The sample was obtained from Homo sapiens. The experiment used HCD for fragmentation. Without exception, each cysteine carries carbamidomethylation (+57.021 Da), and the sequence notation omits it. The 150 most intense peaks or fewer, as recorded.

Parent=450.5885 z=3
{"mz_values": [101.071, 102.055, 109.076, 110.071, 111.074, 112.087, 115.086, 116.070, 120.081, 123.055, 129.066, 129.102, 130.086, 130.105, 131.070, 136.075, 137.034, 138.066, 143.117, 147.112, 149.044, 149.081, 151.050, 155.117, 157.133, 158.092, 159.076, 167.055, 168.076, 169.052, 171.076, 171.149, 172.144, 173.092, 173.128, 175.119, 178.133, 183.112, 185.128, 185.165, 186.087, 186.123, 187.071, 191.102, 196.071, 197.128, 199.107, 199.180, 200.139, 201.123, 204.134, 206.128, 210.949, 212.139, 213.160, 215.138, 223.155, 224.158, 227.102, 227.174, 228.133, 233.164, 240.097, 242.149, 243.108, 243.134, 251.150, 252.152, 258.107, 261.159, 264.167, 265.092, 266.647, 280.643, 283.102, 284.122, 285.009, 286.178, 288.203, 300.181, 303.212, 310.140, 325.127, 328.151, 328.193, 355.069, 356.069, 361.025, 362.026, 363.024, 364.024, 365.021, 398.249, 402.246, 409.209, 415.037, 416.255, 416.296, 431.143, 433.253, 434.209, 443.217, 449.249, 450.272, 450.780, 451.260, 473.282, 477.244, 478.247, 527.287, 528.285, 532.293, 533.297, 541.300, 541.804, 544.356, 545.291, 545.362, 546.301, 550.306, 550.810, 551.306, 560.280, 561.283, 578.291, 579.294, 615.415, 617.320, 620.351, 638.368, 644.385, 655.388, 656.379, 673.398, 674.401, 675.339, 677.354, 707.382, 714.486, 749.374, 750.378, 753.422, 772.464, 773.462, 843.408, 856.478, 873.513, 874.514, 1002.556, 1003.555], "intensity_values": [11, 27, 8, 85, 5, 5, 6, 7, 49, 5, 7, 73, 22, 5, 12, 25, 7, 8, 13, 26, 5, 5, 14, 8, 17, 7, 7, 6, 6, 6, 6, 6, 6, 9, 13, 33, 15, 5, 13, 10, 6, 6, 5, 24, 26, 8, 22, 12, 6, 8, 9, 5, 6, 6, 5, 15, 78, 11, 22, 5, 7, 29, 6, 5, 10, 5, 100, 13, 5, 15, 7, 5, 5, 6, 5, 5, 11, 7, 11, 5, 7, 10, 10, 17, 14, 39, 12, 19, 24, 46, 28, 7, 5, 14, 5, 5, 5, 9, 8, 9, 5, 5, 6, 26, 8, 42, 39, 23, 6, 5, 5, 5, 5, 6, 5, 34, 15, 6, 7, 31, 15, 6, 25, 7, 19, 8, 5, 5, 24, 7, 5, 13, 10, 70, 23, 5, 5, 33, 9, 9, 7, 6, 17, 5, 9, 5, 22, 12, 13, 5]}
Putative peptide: HLPETVEQLRK
Probability correct: 99%
Also possible: nothing close
Modified residues: none | Formula: C59H100N18O18 | Calculated mass: 1348.7463 Da | Share of listed intensity explained: 43% | Bonds covered: 9 of 10 | Neutral mass: 1348.744 Da
Annotated peaks: 101.071 [immonium Q], 102.055 [immonium E], 110.071 [immonium H], 111.074 [immonium H isotope], 112.087 [immonium R-NH3], 129.102 [y1-H2O], 130.086 [y1-NH3], 130.105 [y1-H2O isotope], 147.112 [y1], 200.139 [y3-NH3²⁺], 223.155 [a2], 224.158 [a2 isotope], 251.150 [b2], 252.152 [b2 isotope], 264.167 [y4-NH3²⁺], 280.643 [b5-H2O²⁺], 303.212 [y2], 310.140 [internal PET-H2O], 328.151 [internal PET], 328.193 [y5-H2O²⁺], 398.249 [internal QLR], 416.296 [y3], 449.249 [a4], 477.244 [b4], 478.247 [b4 isotope], 541.300 [y9-H2O²⁺], 541.804 [y9-H2O²⁺ isotope], 544.356 [y4], 545.362 [y4 isotope], 550.306 [y9²⁺], 550.810 [y9²⁺ isotope], 560.280 [b5-H2O], 561.283 [b5-H2O isotope], 578.291 [b5], 579.294 [b5 isotope], 655.388 [y5-H2O], 673.398 [y5], 674.401 [y5 isotope], 677.354 [b6], 772.464 [y6], 773.462 [y6 isotope], 856.478 [y7-NH3], 873.513 [y7], 874.514 [y7 isotope], 1002.556 [y8], 1003.555 [y8 isotope]